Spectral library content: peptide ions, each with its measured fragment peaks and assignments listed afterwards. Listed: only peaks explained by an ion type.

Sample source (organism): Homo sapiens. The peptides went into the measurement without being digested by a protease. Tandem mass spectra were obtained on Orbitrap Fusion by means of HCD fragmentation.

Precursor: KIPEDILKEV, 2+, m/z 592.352
86.096 [27.5] = immonium L/I
101.107 [4.7] = a1
102.055 [3.3] = immonium E
118.086 [3.5] = y1
214.191 [4.1] = a2
224.176 [10.1] = b2-H2O
225.160 [4.0] = b2-NH3
229.118 [23.8] = y2-H2O
242.186 [34.0] = b2
247.129 [4.0] = y2
342.130 [80.8] = PED internal
358.160 [5.6] = EDI internal
371.230 [4.3] = LKE internal
375.224 [16.7] = y3
455.214 [41.2] = IPED internal
471.761 [30.0] = y8++
488.308 [6.8] = y4
533.811 [11.0] = b9++
568.298 [27.2] = PEDIL internal
583.841 [4.6] = prec-NH3++
601.391 [5.0] = y5
696.392 [17.9] = b6
716.418 [6.9] = y6
781.480 [3.1] = a7
792.452 [2.9] = b7-NH3
809.477 [11.4] = b7
845.463 [3.3] = y7
924.502 [6.7] = y8-H2O
937.571 [9.0] = b8
942.514 [100.0] = y8
1055.598 [6.4] = y9
Match probability: 0.99

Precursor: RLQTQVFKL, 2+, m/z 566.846
84.044 [11.5] = immonium Q-NH3
84.081 [56.2] = immonium K-NH3
86.096 [12.0] = immonium L/I
101.071 [7.4] = immonium Q
101.107 [3.2] = immonium K
112.087 [3.8] = immonium R-NH3
120.081 [56.3] = immonium F
132.102 [2.5] = y1
212.103 [2.5] = QT-H2O internal
230.114 [4.1] = QT internal
241.148 [6.0] = b4-H2O++
243.170 [7.6] = y2-NH3
253.166 [6.6] = b2-NH3
260.197 [29.7] = y2
270.193 [4.3] = b2
276.171 [21.9] = FK internal
305.177 [5.4] = b5-H2O++
314.182 [3.6] = b5++
398.251 [11.9] = b3
407.266 [8.1] = y3
471.304 [4.8] = a4
481.288 [8.2] = b4-H2O
499.299 [14.9] = b4
501.298 [2.3] = b8++
557.840 [7.2] = prec-H2O++
558.337 [8.0] = prec-NH3++
599.363 [22.9] = a5
609.347 [2.7] = b5-H2O
610.331 [10.5] = b5-NH3
627.357 [61.4] = b5
698.431 [77.6] = a6
709.400 [5.1] = b6-NH3
726.426 [74.2] = b6
845.499 [57.0] = a7
856.467 [3.5] = b7-NH3
873.494 [100.0] = b7
1001.588 [5.0] = b8
Match probability: 0.99

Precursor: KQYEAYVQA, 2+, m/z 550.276
84.045 [34.4] = immonium E-H2O
84.081 [31.2] = immonium K-NH3
90.055 [12.3] = y1
101.071 [33.0] = immonium Q
136.076 [48.7] = immonium Y
200.104 [42.0] = y2-H2O
201.088 [39.3] = y2-NH3
218.115 [42.8] = y2
228.136 [17.0] = VQ internal
235.109 [5.0] = AY internal
239.151 [4.2] = b2-H2O
240.135 [4.7] = b2-NH3
257.162 [5.5] = b2
293.116 [6.7] = YE internal
300.156 [4.7] = y3-NH3
317.185 [10.1] = y3
364.154 [12.9] = YEA internal
391.201 [4.3] = YVQ internal
392.190 [6.3] = b6++
420.228 [9.4] = b3
421.175 [3.6] = QYE internal
441.725 [41.6] = b7++
463.225 [3.0] = y4-NH3
480.248 [2.9] = y4
505.755 [38.0] = b8++
527.219 [3.2] = YEAY internal
541.275 [5.1] = prec-H2O++
541.769 [6.6] = prec-NH3++
620.309 [36.6] = b5
755.374 [5.0] = a6
765.361 [5.6] = b6-H2O
766.348 [4.8] = b6-NH3
783.373 [100.0] = b6
854.448 [3.6] = a7
864.428 [4.7] = b7-H2O
865.415 [3.0] = b7-NH3
882.442 [95.1] = b7
Match probability: 0.99

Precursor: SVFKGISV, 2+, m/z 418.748
84.081 [52.3] = immonium K-NH3
86.096 [26.3] = immonium L/I
101.107 [1.4] = immonium K
118.086 [43.8] = y1
120.081 [19.0] = immonium F
143.118 [5.6] = GI-CO internal
159.113 [100.0] = a2
169.097 [1.6] = b2-H2O
171.113 [3.2] = GI internal
186.124 [4.6] = KG internal
187.108 [41.8] = b2
201.124 [2.2] = IS internal
205.119 [59.4] = y2
258.146 [1.1] = GIS internal
299.209 [7.0] = KGI internal
316.166 [2.1] = b3-H2O
316.693 [1.2] = b6++
318.203 [1.1] = y3
333.193 [11.2] = FKG internal
334.177 [3.5] = b3
351.203 [2.4] = b7-H2O++
360.209 [2.8] = b7++
386.240 [2.3] = KGIS internal
409.743 [2.5] = prec-H2O++
446.277 [21.4] = FKGI internal
485.309 [1.3] = y5-H2O
491.298 [1.8] = a5
503.319 [4.5] = y5
519.294 [7.2] = b5
604.383 [3.8] = a6
614.367 [3.0] = b6-H2O
632.377 [48.6] = b6
650.388 [52.6] = y6
701.398 [8.0] = b7-H2O
719.409 [24.2] = b7
Match probability: 0.95

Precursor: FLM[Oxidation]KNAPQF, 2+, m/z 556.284
84.045 [8.1] = immonium Q-NH3
84.081 [100.0] = immonium K-NH3
86.097 [25.5] = immonium L/I
87.055 [4.5] = immonium N
120.081 [54.8] = immonium F
233.166 [16.4] = a2
261.161 [5.8] = b2
374.172 [5.5] = y3-NH3
391.199 [9.4] = y3
473.746 [8.4] = b8++
547.276 [5.1] = prec-H2O++
704.371 [4.8] = y6
721.372 [10.8] = b6
851.410 [11.1] = y7
Match probability: 0.95

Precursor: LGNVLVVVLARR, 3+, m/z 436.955
112.087 [2.6] = immonium R-NH3
143.118 [5.4] = a2
171.113 [11.8] = b2
171.149 [4.6] = VV-CO internal
172.072 [15.1] = GN internal
175.119 [16.4] = y1
185.165 [12.7] = VL-CO internal
186.123 [10.5] = NV-CO internal
199.144 [5.4] = VV internal
213.160 [11.5] = VL internal
214.119 [3.6] = NV internal
271.140 [9.4] = GNV internal
285.156 [8.9] = b3
298.212 [2.3] = VVV internal
312.228 [4.2] = VLV internal
327.203 [2.6] = NVL internal
356.229 [4.3] = a4
357.241 [5.0] = y6++
367.197 [2.4] = b4-NH3
384.224 [4.4] = b4
402.257 [2.0] = y3
406.777 [14.0] = y7++
431.279 [7.4] = prec-NH3+++
463.319 [35.2] = y8++
498.314 [4.3] = y4-NH3
512.853 [14.7] = y9++
515.341 [4.8] = y4
561.361 [3.0] = y10-NH3++
569.874 [46.5] = y10++
589.872 [11.2] = y11-NH3++
597.382 [6.1] = y5-NH3
598.385 [100.0] = y11++
614.409 [5.8] = y5
696.450 [10.4] = y6-NH3
713.477 [7.5] = y6
795.518 [5.9] = y7-NH3
812.544 [5.7] = y7
908.604 [2.6] = y8-NH3
925.626 [2.3] = y8
Match probability: 0.99